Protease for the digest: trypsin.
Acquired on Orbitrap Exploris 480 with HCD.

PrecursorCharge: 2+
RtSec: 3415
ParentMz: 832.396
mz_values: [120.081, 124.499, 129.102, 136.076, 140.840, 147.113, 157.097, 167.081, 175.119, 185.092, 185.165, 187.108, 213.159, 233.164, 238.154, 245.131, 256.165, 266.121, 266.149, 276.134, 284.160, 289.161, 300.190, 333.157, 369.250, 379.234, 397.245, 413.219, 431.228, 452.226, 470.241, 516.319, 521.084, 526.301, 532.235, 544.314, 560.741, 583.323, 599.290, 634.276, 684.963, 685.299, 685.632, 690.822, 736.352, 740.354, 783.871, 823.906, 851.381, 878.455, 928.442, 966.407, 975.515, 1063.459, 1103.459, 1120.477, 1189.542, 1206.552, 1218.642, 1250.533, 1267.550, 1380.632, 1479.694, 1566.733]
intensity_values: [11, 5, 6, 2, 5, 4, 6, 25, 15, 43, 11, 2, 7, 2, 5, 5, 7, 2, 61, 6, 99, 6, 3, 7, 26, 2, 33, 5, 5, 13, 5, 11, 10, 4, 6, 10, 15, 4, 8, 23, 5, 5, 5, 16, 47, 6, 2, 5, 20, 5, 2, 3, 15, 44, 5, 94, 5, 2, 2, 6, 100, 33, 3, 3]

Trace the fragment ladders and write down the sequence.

The precursor at m/z 832.396 with charge 2+ has a neutral mass of 1662.777 Da.

The y series is read from the C-terminus and starts from water plus a proton (19.018):
y1 175.119: +156.101 = R
y2 289.161: +114.042 = N
y3 452.226: +163.065 = Y
y4 599.290: +147.064 = F
y5 736.352: +137.062 = H
y6 851.381: +115.029 = D
y7 966.407: +115.026 = D
y8 1063.459: +97.052 = P
y9 1120.477: +57.018 = G
y10 1267.550: +147.073 = F
y11 1380.632: +113.082 = L/I
y12 1479.694: +99.062 = V
y13 1566.733: +87.039 = S
From the last y ion to the whole peptide (MH+): 97.05 = P

Stepping through the b ions from the N-terminus, beginning from a proton (1.007):
b2 185.092: +184.085 = tentatively P + S, order unknown
b3 284.160: +99.068 = V
b4 397.245: +113.085 = L/I
b5 544.314: +147.069 = F
b 928.442: +384.128 = an open gap

The peptide matched here is PSVIFGPDDHFYNR; its mass is calculated as 1662.779 Da. Note that the steps do not separate L from I.

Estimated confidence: 99%
Assigned peaks: {"1267.55": "y10", "284.16": "b3", "1120.48": "y9", "266.15": "b3-18", "736.35": "y5", "1063.46": "y8", "185.09": "b2", "1380.63": "y11", "397.25": "b4", "369.25": "a4", "167.08": "b2-18", "634.28": "y10^2", "851.38": "y6", "690.82": "y11^2", "560.74": "y9^2", "175.12": "y1", "452.23": "y3", "120.08": "F immonium", "516.32": "a5", "185.17": "internal-VI-28", "544.31": "b5", "599.29": "y4", "213.16": "internal-VI", "256.17": "a3", "289.16": "y2", "1250.53": "y10-17", "157.10": "a2", "740.35": "y12^2", "532.24": "y8^2", "1103.46": "y9-17", "526.30": "b5-18", "583.32": "b6-18", "1566.73": "y13", "966.41": "y7", "1479.69": "y12", "300.19": "internal-SVI", "187.11": "internal-SV", "783.87": "y13^2", "379.23": "b4-18", "928.44": "b9", "136.08": "Y immonium"}